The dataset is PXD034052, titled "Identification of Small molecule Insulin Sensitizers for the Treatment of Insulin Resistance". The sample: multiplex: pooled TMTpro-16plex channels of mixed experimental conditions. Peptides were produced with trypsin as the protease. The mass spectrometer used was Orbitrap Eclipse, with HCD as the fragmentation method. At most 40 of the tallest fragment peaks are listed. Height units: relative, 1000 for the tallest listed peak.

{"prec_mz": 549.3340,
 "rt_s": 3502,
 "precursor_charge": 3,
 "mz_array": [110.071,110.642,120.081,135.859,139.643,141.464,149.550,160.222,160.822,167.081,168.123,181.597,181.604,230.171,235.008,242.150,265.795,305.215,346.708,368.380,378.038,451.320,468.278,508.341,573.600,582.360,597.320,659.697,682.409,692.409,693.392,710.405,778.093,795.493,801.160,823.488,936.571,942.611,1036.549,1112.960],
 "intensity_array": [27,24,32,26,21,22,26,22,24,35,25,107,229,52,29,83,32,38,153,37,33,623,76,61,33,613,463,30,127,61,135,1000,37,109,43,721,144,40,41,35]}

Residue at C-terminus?
That is lysine (K).

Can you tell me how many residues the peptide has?
Length: 8 residues.

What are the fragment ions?
451.320 [y1] | 582.360 [y2] | 468.278 [b1] | 597.320 [b2] | 710.405 [b3] | 823.488 [b4] | 936.571 [b5] | 692.409 [y3-18] | 693.392 [y3-17] | 682.409 [a3] | 795.493 [a4] | 242.150 [int(LQ)] | 305.215 [intact tag]

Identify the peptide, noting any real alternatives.
[TMTpro]-YELLLQMK[TMTpro]
Estimated probability: 99%
Alternatives: nothing close

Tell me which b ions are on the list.
b1, b2, b3, b4 and b5.

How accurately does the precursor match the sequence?
Against the calculated m/z of 549.3329, the error is +1.9 ppm.

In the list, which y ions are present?
y1 and y2.

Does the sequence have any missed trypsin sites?
Missed sites: 0.